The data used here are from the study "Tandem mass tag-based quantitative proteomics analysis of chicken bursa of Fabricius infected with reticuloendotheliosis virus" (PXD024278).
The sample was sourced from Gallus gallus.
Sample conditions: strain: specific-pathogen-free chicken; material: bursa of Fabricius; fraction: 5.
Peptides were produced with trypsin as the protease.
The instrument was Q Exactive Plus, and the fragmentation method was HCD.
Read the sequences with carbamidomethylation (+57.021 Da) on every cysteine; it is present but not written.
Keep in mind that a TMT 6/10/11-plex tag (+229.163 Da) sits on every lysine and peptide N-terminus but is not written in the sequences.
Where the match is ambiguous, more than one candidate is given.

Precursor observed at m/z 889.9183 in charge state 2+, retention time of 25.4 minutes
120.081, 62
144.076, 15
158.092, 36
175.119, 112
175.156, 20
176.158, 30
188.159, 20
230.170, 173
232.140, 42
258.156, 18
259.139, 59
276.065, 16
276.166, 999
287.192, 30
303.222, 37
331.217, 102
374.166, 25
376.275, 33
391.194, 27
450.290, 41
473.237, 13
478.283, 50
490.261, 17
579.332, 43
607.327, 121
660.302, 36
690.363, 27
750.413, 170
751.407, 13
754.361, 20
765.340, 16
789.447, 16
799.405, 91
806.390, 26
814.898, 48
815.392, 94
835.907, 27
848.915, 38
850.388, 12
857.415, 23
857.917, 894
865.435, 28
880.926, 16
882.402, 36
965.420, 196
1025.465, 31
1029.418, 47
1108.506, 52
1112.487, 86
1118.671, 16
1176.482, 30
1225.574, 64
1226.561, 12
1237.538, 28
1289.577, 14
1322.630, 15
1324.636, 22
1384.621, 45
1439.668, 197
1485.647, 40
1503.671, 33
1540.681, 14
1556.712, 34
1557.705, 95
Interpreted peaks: [(175.119, "y1 +R"), (276.166, "y2 +T"), (391.194, "y3 +D"), (490.261, "y4 +V"), (750.413, "y6 +FI"), (865.435, "y7 +D"), (1025.465, "y8 +C"), (331.217, "b1 +T"), (478.283, "b2 +F"), (607.327, "b3 +E"), (754.361, "b4 +M(+15.99)"), (1029.418, "b6 +CD"), (1176.482, "b7 +F"), (1289.577, "b8 +I"), (1503.671, "b10 +VD"), (158.092, "y1-NH3"), (258.156, "y2-H2O"), (259.139, "y2-NH3"), (374.166, "y3-NH3"), (473.237, "y4-NH3"), (1108.506, "y9-CH4SO"), (1384.621, "y11-CH4SO"), (690.363, "b4-CH4SO"), (965.420, "b6-CH4SO"), (1112.487, "b7-CH4SO"), (1225.574, "b8-CH4SO"), (1324.636, "b9-CH4SO"), (1439.668, "b10-CH4SO"), (1485.647, "b10-H2O"), (303.222, "a1"), (450.290, "a2"), (579.332, "a3"), (857.917, "precursor-CH4SO^2+"), (276.065, "int(CD)"), (120.081, "immonium F"), (230.170, "intact tag")]
Match: TFEM(+15.99)CDFIVDTR (99%)
Modifications: oxidation on M4
Molecular formula: C74[13C]4H120N17[15N]O25S2
Intensity explained: 82%
Backbone bonds with an ion: 11 of 11
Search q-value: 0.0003
Measured neutral mass: 1777.822 Da